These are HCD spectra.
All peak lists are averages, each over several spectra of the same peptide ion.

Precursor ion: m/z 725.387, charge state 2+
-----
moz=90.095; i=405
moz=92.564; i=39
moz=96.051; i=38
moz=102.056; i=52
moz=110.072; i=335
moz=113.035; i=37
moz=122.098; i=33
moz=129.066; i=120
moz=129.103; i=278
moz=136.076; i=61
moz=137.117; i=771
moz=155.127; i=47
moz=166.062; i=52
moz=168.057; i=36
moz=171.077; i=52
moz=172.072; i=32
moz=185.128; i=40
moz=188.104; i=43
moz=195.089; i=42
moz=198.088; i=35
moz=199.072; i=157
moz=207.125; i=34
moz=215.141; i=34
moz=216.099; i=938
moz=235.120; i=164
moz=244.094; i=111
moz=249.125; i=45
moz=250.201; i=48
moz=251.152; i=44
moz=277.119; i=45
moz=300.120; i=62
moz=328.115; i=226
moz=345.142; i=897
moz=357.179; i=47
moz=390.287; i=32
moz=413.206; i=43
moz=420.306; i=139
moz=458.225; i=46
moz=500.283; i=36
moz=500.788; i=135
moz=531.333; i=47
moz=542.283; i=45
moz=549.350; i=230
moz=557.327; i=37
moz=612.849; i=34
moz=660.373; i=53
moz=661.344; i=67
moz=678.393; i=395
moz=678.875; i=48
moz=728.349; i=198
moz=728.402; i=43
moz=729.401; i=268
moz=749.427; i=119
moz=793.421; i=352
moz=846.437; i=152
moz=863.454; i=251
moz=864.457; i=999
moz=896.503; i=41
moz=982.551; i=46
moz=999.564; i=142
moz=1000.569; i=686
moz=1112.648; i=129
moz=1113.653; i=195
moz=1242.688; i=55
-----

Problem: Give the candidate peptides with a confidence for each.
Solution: TNELKADEER(+10.01)VK(+8.01) - secure, 99%

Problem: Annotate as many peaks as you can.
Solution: {"E immonium": 102.056, "y1-H2O": 137.117, "y1": 155.127, "a2": 188.104, "b2-H2O": 198.088, "b2-NH3": 199.072, "b2": 216.099, "int. NE": 244.094, "b3-NH3": 328.115, "b3": 345.142, "int. NEL": 357.179, "y3": 420.306, "b4": 458.225, "y4-H2O": 531.333, "y4": 549.350, "y5": 678.393, "y6": 793.421, "y7": 864.457}

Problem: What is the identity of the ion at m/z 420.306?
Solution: The peak at m/z 420.306 belongs to y3, i.e. the last 3 residues (RVK), charge 1+.

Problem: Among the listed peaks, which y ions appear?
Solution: y1, y3, y4, y5, y6 and y7.

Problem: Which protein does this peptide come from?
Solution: Trigger factor (tig, P0A850), residues 357 to 368.